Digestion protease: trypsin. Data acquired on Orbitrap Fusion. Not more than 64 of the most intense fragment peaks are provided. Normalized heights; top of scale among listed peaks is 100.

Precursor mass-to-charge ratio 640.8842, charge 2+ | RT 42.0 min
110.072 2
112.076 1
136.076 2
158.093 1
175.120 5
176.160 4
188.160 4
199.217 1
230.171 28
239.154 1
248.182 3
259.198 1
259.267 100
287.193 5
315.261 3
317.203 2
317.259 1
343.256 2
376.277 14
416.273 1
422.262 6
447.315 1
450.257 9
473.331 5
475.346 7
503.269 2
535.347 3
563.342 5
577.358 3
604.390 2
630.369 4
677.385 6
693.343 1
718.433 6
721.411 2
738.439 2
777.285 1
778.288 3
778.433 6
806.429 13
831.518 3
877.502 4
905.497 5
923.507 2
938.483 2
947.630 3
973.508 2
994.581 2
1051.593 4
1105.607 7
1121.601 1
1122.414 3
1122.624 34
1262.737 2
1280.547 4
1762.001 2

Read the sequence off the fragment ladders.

Precursor at m/z 640.8842 and 2+, hence neutral mass 1279.754 Da.

Starting from water plus a proton (19.018), the y series reads from the C-terminus:
y1 376.277: +357.259 = K(+229.16)
y2 475.346: +99.069 = V
y3 604.390: +129.044 = E
y4 718.433: +114.043 = N
y5 831.518: +113.085 = L/I
y6 994.581: +163.063 = Y
Step from the final y ion to the whole peptide (MH+): 286.18 = G with the terminal +229.16

Start at 1.007 (a proton) and follow the b series from the N-terminus:
b1 287.193: +286.186 = G with the terminal +229.16
b2 450.257: +163.064 = Y
b3 563.342: +113.085 = L/I
b4 677.385: +114.043 = N
b5 806.429: +129.044 = E
b6 905.497: +99.068 = V
From the end of the b ladder to the whole peptide (MH+, less water): 357.25 = K(+229.16)

The assignment is (tmt)-GYINEVK(tmt), and calculation gives its mass as 1279.754 Da. Telling L from I takes more than these masses.

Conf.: secure, 99%
Fragment annotation: Y immonium 136.076 | intact tag 230.171 | a1 259.198 | b1 287.193 | y1 376.277 | a2 422.262 | b2 450.257 | y2 475.346 | a3 535.347 | b3 563.342 | y3 604.390 | b4 677.385 | y4 718.433 | a5 778.433 | b5 806.429 | y5 831.518 | a6 877.502 | b6 905.497 | y6 994.581